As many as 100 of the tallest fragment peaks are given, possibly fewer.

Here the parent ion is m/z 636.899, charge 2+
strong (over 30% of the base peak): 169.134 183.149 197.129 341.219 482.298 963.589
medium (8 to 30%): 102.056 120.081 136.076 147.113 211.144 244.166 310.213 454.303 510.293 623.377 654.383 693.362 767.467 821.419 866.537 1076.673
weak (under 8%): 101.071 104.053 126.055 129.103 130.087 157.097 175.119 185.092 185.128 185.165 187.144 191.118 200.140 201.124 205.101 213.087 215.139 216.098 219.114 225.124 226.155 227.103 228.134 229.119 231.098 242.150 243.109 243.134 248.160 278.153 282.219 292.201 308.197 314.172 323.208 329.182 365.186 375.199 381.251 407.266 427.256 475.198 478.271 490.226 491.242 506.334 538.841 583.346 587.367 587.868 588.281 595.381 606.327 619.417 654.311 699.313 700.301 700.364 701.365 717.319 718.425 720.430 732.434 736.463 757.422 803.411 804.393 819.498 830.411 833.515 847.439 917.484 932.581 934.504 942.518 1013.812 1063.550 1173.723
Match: VPLPVIAELPPK (99%)
Mods: none
Formula: C62H105N13O15
Theoretical neutral mass: 1271.7853 Da
Backbone bonds with an ion: 11 of 11
Order taken from the database: none
Peaks accounted for:
197.129: b2
963.589: y9
341.219: y3
482.298: y9²⁺
169.134: a2
183.149: int. PL-CO
310.213: b3
767.467: y7
211.144: int. PL
623.377: int. PVIAEL
1076.673: y10
510.293: int. PVIAE
244.166: y2
654.383: y6
454.303: y4
147.113: y1
102.056: E immonium
866.537: y8
129.103: y1-H2O
819.498: b8
407.266: b4
243.134: int. EL
538.841: y10²⁺
1173.723: y11
215.139: int. EL-CO
583.346: y5
381.251: int. PVIA
130.087: y1-NH3
323.208: y3-H2O
932.581: b9
225.124: int. EL-H2O
226.155: y2-H2O
587.868: y11²⁺ isotope
587.367: y11²⁺
314.172: int. IAE
282.219: a3
292.201: b3-H2O
427.256: int. IAEL
619.417: b6
185.128: int. IA
506.334: b5
308.197: int. PLP

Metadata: organism=Homo sapiens. Sample details: material: saliva; clinical group: healthy; fraction: 2. Fragmentation was carried out by HCD.